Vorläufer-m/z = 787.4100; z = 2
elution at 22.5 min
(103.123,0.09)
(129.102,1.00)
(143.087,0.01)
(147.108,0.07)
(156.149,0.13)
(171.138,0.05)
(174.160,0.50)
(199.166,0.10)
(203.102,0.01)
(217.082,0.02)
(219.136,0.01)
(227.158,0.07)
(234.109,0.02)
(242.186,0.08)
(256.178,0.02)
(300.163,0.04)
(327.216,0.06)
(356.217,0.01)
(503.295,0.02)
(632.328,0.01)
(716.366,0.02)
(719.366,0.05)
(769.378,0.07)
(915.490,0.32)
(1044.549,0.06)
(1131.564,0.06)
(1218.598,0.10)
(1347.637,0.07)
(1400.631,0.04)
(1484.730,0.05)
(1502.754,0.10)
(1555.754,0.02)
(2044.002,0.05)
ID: LLESSEPVSESLQR 0.99
Chemical formula: C66H112N18O26
Precursor error: +3.8 ppm
Share of listed intensity explained: 19%
Bonds covered: 7 of 13
Ions assigned:
915.49,y8+
1218.60,y11+
1347.64,y12+
1131.56,y10+
719.37,y6+
503.30,y4+
632.33,y5+
356.22,b3+

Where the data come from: Digest: trypsin.